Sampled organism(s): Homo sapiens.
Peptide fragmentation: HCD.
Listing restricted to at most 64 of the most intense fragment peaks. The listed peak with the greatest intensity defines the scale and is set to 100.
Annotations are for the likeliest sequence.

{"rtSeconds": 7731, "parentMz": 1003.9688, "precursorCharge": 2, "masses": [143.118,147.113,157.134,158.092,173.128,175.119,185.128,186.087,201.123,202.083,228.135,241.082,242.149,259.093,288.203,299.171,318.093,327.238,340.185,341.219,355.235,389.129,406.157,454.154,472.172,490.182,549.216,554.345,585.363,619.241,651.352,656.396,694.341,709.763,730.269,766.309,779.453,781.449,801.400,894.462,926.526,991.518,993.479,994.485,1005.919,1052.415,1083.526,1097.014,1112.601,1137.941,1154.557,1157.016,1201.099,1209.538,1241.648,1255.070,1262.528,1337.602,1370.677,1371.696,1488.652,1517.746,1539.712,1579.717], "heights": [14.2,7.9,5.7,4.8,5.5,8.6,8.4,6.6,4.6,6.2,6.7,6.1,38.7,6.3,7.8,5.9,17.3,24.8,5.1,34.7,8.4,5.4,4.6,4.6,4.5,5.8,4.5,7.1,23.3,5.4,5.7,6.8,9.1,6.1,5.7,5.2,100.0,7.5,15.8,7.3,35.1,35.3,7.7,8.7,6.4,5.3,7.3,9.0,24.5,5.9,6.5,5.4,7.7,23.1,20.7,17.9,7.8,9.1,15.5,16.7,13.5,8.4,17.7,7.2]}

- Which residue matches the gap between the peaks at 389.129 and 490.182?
  With a residue mass of 101.048, threonine (T) matches the gap of 101.053.

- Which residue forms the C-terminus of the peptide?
  Lysine [K].

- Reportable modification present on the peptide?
  No.

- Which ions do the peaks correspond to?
  779.453  y7+
926.526  y8+
341.219  y3+
1112.601  y9+
1241.648  y10+
318.093  b3+
801.400  y13-NH3++
1370.677  y11+
1517.746  y12+
147.113  y1+
554.345  y5+
490.182  b5+
619.241  b6-H2O+
389.129  b4+
472.172  b5-H2O+

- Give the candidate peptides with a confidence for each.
  SDDATFEEWFPQGRPPK
Estimated confidence: 0.99

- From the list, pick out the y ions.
  y1, y3, y5, y7, y8, y9, y10, y11 and y12.

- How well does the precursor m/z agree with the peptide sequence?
  By calculation the m/z is 1003.9658, which means an error of +3.0 ppm.

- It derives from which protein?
  Vacuolar protein sorting-associated protein 72 homolog (VPS72, Q15906), residues 269 to 285.

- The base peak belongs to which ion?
  m/z 779.453 is labelled y7+, which refers to the last 7 residues (PQGRPPK), charge 1+.